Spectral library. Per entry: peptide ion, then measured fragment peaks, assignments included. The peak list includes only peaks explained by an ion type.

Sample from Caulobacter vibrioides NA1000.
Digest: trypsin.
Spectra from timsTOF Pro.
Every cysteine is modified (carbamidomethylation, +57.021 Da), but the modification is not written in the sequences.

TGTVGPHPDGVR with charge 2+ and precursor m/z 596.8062
[
235.118 0.02 [int(PH)]
242.111 0.02 [b3-H2O]
260.123 0.06 [b3]
331.209 0.06 [y3]
340.676 0.02 [y6++]
341.179 0.03 [b4-H2O]
398.198 0.03 [b5-H2O]
422.705 0.02 [b9-H2O++]
467.246 0.04 [y9++]
508.770 0.05 [y10-H2O++]
517.771 0.05 [y10++]
526.266 0.01 [y5-NH3]
543.286 0.20 [y5]
587.795 0.09 [precursor-H2O++]
622.332 0.02 [a7]
632.318 0.02 [b7-H2O]
650.331 0.03 [b7]
680.343 0.02 [y6]
777.399 0.12 [y7]
817.399 0.01 [y8-NH3]
834.423 0.39 [y8]
933.486 0.03 [y9]
1091.556 0.09 [y11]
1192.605 1.00 [precursor]
]
How sure: secure

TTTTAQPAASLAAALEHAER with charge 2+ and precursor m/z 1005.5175
[
375.198 0.02 [y3]
387.187 0.02 [b4-H2O]
405.192 0.01 [b4]
476.232 0.02 [b5]
576.296 0.02 [a6]
586.282 0.08 [b6-H2O]
604.292 0.07 [b6]
619.826 0.02 [y12++]
655.354 0.02 [y13++]
684.321 0.02 [b7-NH3]
737.346 0.01 [y6-NH3]
754.380 0.02 [y6]
759.400 0.02 [y15-NH3++]
843.425 0.02 [b9]
896.454 0.02 [y8]
967.494 0.04 [y9]
1167.611 0.03 [y11]
1239.623 0.02 [b14-NH3]
1406.758 0.04 [y14]
2010.021 1.00 [precursor]
]
How sure: secure

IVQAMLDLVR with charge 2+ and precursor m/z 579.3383
[
341.216 0.06 [b3]
360.160 0.08 [int(MLD)]
370.243 0.04 [y3-NH3]
373.715 0.04 [y6++]
387.271 0.19 [y3]
394.245 0.05 [b4-H2O]
502.299 0.28 [y4]
522.800 0.07 [y9++]
615.381 0.53 [y5]
746.422 0.37 [y6]
817.457 1.00 [y7]
927.506 0.55 [y8-H2O]
928.494 0.19 [y8-NH3]
945.518 0.09 [y8]
1044.587 0.16 [y9]
]
How sure: secure